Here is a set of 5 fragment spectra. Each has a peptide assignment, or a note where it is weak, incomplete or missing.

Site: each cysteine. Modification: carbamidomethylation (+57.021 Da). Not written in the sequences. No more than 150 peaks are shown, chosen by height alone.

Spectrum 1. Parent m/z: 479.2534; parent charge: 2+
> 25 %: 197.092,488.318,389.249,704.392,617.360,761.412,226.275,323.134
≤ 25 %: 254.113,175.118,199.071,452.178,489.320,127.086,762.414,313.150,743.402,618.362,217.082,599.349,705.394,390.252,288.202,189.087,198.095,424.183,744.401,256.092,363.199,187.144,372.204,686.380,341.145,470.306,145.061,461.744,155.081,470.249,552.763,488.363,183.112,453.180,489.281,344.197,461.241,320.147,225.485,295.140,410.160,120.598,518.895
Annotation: {"175.118": "y1 +R", "288.202": "y2 +L", "389.249": "y3 +T", "488.318": "y4 +V", "617.360": "y5 +E", "704.392": "y6 +S", "761.412": "y7 +G", "197.092": "b2 +VN(-nh3)", "254.113": "b3 +G", "341.145": "b4 +S", "470.306": "y4-H2O", "599.349": "y5-H2O", "686.380": "y6-H2O", "743.402": "y7-H2O", "372.204": "y7-H2O++", "323.134": "b4-H2O", "452.178": "b5-H2O", "313.150": "a4", "470.249": "precursor-H2O++", "145.061": "GS internal", "189.087": "SE-CO internal", "199.071": "SE-H2O internal", "217.082": "SE internal", "198.095": "b2 13C", "390.252": "y3 13C", "453.180": "b5-H2O 13C", "489.320": "y4 13C", "618.362": "y5 13C", "705.394": "y6 13C", "744.401": "y7-H2O 13C", "762.414": "y7 13C"}
Top hit: VN(-nh3)GSEVTLR
Confidence in the match: 75%
Next best: something else, 25%

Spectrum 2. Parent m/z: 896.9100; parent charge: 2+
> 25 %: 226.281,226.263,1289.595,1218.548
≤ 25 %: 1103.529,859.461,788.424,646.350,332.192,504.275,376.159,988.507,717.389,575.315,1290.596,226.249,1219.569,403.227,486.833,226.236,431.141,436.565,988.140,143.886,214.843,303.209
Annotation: {"332.192": "y4", "403.227": "y5 +A", "504.275": "y6 +T", "575.315": "y7 +A", "646.350": "y8 +A", "717.389": "y9 +A", "788.424": "y10 +A", "859.461": "y11 +A", "988.507": "y12 +E", "1103.529": "y13 +D", "1218.548": "y14 +D", "1289.595": "y15 +A", "376.159": "b4", "431.141": "ADDE internal", "1290.596": "y15 13C"}
Top hit: FGGNQADDEAAAAATAGGAK
Confidence in the match: 99%
Next best: none

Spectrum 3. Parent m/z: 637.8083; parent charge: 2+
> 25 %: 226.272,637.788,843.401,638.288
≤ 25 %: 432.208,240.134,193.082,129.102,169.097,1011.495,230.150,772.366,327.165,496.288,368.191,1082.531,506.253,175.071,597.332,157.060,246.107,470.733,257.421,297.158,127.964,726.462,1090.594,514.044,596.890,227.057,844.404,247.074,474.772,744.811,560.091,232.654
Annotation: {"193.082": "y2 +SS", "432.208": "y5 +PAA", "247.074": "b2 +N(deam)M", "772.366": "b8", "843.401": "b9 +A", "470.733": "b10++ +P", "1011.495": "b11 +A", "506.253": "b11++", "1082.531": "b12 +A", "175.071": "y2-H2O", "246.107": "y3-H2O", "240.134": "AAP internal", "297.158": "PGAA internal", "327.165": "PAAS internal", "368.191": "PGAAA internal", "844.404": "b9 13C"}
Top hit: N(deam)MTKPGAAAPAASS
Confidence in the match: 80%
Next best: something else, 20%

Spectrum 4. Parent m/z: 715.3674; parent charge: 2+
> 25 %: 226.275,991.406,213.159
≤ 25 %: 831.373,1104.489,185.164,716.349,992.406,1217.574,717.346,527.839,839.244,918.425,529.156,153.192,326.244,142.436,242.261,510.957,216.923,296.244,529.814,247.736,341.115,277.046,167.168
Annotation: {"831.373": "y7", "991.406": "y8 +C", "1104.489": "y9 +I", "1217.574": "y10 +I", "213.159": "b2 +LV", "326.244": "b3 +I", "185.164": "a2", "992.406": "y8 13C"}
Top hit: LVIICNN(deam)CPAVR
Confidence in the match: 50%
Next best: LVIICN(deam)NCPAVR, 35%; something else, 15%

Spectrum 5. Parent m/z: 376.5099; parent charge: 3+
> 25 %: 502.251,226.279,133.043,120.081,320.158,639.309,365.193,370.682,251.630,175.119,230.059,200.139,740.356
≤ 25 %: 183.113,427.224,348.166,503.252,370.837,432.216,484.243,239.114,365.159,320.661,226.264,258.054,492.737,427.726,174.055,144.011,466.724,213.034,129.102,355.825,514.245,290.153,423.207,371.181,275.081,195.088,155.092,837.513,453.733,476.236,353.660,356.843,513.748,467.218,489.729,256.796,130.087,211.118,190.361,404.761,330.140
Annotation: {"175.119": "y1 +R", "365.193": "y2 +W(kyn)", "502.251": "y3 +H", "251.630": "y3++", "639.309": "y4 +H", "320.158": "y4++", "740.356": "y5 +T", "370.682": "y5++", "427.224": "y6++ +L", "484.243": "y7++ +N", "275.081": "b2 +CN", "348.166": "y2-NH3", "258.054": "b2-NH3", "133.043": "a1", "370.837": "precursor-NH3+++", "211.118": "TH-CO internal", "239.114": "TH internal", "320.661": "y4++ 13C", "371.181": "y5++ 13C", "427.726": "y6++ 13C", "503.252": "y3 13C"}
Top hit: CNLTHHW(kyn)R
Confidence in the match: 90%
Next best: none

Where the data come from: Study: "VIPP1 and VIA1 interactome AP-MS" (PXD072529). Species listed for the study: Synechocystis sp. PCC 6803 and Chlamydomonas reinhardtii. Digitonin lysis, anti-VIPP1 (Protein A Dynabeads) or anti-FLAG M2 immunoprecipitation, SDS-PAGE, in-gel reduction, alkylation and trypsin digestion; nano-LC C18 with Orbitrap Exploris 480 FAIMS DDA or Orbitrap Astral DIA. The protease here was trypsin. Ions fragmented via HCD.